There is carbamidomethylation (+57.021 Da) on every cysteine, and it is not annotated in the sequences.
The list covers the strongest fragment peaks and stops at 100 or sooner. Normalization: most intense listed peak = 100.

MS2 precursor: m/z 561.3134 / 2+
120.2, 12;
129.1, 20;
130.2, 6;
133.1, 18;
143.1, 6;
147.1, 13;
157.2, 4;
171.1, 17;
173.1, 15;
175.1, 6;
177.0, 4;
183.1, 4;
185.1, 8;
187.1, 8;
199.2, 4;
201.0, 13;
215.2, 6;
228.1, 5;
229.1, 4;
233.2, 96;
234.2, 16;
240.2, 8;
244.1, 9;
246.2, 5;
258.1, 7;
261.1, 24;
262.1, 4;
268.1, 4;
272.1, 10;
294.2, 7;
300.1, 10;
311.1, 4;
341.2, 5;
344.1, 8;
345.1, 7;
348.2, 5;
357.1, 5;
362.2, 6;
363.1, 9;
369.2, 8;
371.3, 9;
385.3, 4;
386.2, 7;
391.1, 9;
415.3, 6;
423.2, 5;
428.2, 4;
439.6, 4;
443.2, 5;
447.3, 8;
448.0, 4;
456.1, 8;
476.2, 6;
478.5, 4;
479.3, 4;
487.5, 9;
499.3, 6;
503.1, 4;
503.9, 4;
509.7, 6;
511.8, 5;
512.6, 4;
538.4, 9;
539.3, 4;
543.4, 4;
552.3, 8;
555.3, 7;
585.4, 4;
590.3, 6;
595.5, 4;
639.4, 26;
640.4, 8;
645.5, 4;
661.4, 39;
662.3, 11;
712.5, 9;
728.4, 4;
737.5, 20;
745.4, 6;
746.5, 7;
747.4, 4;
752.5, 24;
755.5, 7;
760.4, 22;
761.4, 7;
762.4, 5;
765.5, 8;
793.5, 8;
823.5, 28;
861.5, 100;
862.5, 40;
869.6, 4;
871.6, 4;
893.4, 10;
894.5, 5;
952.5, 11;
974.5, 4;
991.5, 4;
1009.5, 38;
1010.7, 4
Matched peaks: y1 +K 147.1; y2 +S 234.2; y3 +E 363.1; y4 +I 476.2; y5 +N 590.3; y6 +A 661.4; y7 +V 760.4; y8 +T 861.5; y9 +I 974.5; b2 +FI 261.1; b3 +T 362.2; y1-18 129.1; b3-18 344.1; b4-18 443.2; a2 233.2; y6 isotope 662.3; y7 isotope 761.4; y8 isotope 862.5
Proposed sequence: FITVANIESK
Probability correct: 99%
Chemical formula: C51H84N12O16 | Intensity explained: 40% | Backbone bonds with an ion: 9 of 9 | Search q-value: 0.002 | Neutral mass: 1120.612 Da

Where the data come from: Enzyme used for proteolysis: trypsin. Peptides were fragmented with HCD and the spectra were recorded on Orbitrap Fusion. Fragments were measured at unit resolution, so match them within 0.5 m/z.